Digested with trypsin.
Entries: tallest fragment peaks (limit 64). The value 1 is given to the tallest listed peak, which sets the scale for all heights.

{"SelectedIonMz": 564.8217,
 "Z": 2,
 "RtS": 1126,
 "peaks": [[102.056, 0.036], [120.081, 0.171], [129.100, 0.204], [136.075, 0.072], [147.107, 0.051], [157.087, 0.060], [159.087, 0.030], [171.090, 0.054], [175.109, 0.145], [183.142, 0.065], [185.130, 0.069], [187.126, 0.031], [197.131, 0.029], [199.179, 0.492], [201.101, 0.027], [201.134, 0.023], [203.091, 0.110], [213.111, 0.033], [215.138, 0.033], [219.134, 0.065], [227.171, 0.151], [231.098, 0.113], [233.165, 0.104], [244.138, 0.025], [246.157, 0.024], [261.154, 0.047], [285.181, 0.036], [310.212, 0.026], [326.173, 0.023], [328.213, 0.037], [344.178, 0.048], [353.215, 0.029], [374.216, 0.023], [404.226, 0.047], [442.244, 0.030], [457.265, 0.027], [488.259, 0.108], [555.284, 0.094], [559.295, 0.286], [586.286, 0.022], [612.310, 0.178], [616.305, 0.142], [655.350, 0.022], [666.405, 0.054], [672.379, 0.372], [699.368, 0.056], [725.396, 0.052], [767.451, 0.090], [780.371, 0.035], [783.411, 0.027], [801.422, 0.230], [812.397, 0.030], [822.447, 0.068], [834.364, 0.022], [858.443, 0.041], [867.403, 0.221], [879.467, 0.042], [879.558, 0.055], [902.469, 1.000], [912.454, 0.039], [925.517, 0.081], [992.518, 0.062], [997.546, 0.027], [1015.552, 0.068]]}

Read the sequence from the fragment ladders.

The precursor appears at m/z 564.8217 with charge 2+; its neutral mass is 1127.629 Da.

Take water plus a proton (19.018) as the start and read the y series from the C-terminus:
y2 246.157: +227.139 = a gap consistent with A + R, or L/I + N, or Q + V
y3 374.216: +128.059 = Q
y4 488.259: +114.043 = N
y5 559.295: +71.036 = A
y6 672.379: +113.084 = L/I
y7 801.422: +129.043 = E
y8 902.469: +101.047 = T
y9 1015.552: +113.083 = L/I
From: last y ion; to: whole peptide (MH+); difference: 113.08 = L/I

So far the sequence reads LLTELANQ[227.139], with masses in place of the unread parts. L = Leu or Ile.

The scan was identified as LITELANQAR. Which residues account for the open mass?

227.139 = AR (calculated 227.138)
Peptide mass: 1127.630 Da (calculated).

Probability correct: 99%
Peaks accounted for: imm E = 102.056 | int LA = 185.130 | a2 = 199.179 | int IT = 215.138 | int TE = 231.098 | y2 = 246.157 | b3-H2O = 310.212 | y3 = 374.216 | b4 = 457.265 | y4 = 488.259 | y5 = 559.295 | y6-NH3 = 655.350 | y6 = 672.379 | y7-H2O = 783.411 | y7 = 801.422 | y8 = 902.469 | y9-H2O = 997.546 | y9 = 1015.552